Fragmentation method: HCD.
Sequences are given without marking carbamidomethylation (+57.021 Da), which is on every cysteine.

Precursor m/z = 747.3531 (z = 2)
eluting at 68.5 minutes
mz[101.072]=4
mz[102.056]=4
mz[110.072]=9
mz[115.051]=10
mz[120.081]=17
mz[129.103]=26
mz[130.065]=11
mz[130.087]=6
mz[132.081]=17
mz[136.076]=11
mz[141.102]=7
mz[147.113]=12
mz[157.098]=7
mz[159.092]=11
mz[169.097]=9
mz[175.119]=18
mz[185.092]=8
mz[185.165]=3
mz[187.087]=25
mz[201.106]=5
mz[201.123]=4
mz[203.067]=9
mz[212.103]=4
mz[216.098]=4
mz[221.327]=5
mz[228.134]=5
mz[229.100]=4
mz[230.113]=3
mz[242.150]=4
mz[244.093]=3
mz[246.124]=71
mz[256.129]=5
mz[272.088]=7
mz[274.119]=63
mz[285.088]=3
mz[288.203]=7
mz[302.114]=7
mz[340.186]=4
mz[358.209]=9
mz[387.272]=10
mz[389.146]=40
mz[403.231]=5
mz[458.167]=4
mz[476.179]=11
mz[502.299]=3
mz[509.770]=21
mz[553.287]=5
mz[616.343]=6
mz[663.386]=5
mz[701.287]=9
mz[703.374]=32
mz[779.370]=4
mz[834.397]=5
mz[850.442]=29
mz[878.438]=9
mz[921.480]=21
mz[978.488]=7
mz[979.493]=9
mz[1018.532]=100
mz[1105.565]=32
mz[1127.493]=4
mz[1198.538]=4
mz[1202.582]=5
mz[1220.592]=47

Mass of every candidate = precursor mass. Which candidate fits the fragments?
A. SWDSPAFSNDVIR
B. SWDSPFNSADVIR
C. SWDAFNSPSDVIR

Final answer: A, SWDSPAFSNDVIR. Series b and y, matched ions: 16 for A, 13 for B and 9 for C.

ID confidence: 0.99
Peak assignments: 120.081 imm F | 141.102 internal PA-CO | 157.098 internal SP-CO | 159.092 imm W | 169.097 internal PA | 175.119 y1+ | 185.092 internal SP | 203.067 internal DS | 246.124 a2+ | 256.129 internal SPA | 274.119 b2+ | 288.203 y2+ | 302.114 internal WD | 387.272 y3+ | 389.146 b3+ | 458.167 b4-H2O+ | 476.179 b4+ | 502.299 y4+ | 509.770 y9++ | 553.287 y10++ | 616.343 y5+ | 703.374 y6+ | 850.442 y7+ | 921.480 y8+ | 1018.532 y9+ | 1105.565 y10+ | 1202.582 y11-H2O+ | 1220.592 y11+